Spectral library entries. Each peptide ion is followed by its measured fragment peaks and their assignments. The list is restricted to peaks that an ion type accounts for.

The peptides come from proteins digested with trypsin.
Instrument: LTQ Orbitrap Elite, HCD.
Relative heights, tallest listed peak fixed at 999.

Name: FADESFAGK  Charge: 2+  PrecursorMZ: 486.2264
- 120.081 (999) "immonium F";
- 129.103 (27) "y1-H2O";
- 147.113 (29) "y1";
- 186.124 (22) "y2-H2O";
- 187.071 (17) "internal AD";
- 191.118 (296) "a2";
- 204.134 (116) "y2";
- 217.082 (19) "internal ES";
- 219.113 (93) "b2";
- 235.107 (17) "internal SF";
- 245.077 (45) "internal DE";
- 275.171 (135) "y3";
- 314.099 (40) "internal DES-H2O";
- 332.109 (50) "internal DES";
- 334.140 (31) "b3";
- 403.146 (19) "internal ADES";
- 422.240 (69) "y4";
- 509.272 (86) "y5";
- 522.218 (16) "a5";
- 532.204 (18) "b5-H2O";
- 550.214 (27) "b5";
- 620.304 (25) "y6-H2O";
- 638.316 (74) "y6";
- 753.342 (244) "y7";
- 824.379 (206) "y8"
ID confidence: confident, 99%

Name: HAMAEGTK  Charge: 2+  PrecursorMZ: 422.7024
- 102.055 (32) "immonium E";
- 110.071 (999) "immonium H";
- 129.102 (423) "y1-H2O";
- 130.086 (212) "y1-NH3";
- 147.113 (304) "y1";
- 181.109 (297) "a2";
- 201.087 (32) "internal AE";
- 203.085 (67) "internal AM";
- 209.104 (476) "b2";
- 230.150 (35) "y2-H2O";
- 248.161 (105) "y2";
- 274.123 (34) "internal AMA";
- 305.182 (192) "y3";
- 322.133 (117) "b3-H2O";
- 340.144 (98) "b3";
- 411.181 (134) "b4";
- 413.697 (53) "precursor-H2O 2+";
- 416.214 (42) "y4-H2O";
- 434.225 (88) "y4";
- 505.262 (105) "y5";
- 540.223 (83) "b5";
- 597.245 (91) "b6";
- 636.303 (196) "y6";
- 680.282 (34) "b7-H2O";
- 689.330 (45) "y7-H2O";
- 707.340 (325) "y7"
ID confidence: confident, 99%

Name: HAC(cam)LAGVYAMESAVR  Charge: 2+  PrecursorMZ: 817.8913
- 110.071 (850) "immonium H";
- 175.119 (157) "y1";
- 181.108 (494) "a2";
- 209.103 (945) "b2";
- 232.075 (54) "internal AC(cam)";
- 345.159 (46) "internal AC(cam)L";
- 351.123 (130) "b3-H2O";
- 369.134 (280) "b3";
- 432.256 (122) "y4";
- 454.224 (90) "a4";
- 482.217 (159) "b4";
- 525.259 (57) "a5";
- 553.256 (127) "b5";
- 610.276 (73) "b6";
- 692.345 (57) "y6";
- 709.345 (85) "b7";
- 763.376 (114) "y7";
- 808.887 (154) "precursor-H2O 2+";
- 926.439 (307) "y8";
- 943.450 (45) "b9";
- 1025.508 (110) "y9";
- 1082.529 (607) "y10";
- 1153.567 (597) "y11";
- 1266.649 (412) "y12";
- 1426.681 (999) "y13";
- 1497.719 (493) "y14"
ID confidence: confident, 99%

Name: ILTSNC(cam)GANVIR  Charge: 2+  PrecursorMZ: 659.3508
- 175.119 (201) "y1";
- 199.181 (562) "a2";
- 215.139 (101) "internal LT";
- 227.176 (302) "b2";
- 288.203 (86) "y2";
- 501.314 (94) "y4";
- 629.373 (350) "y6";
- 789.405 (295) "y7";
- 903.446 (322) "y8";
- 990.480 (487) "y9";
- 1091.527 (999) "y10";
- 1204.614 (123) "y11"
ID confidence: confident, 99%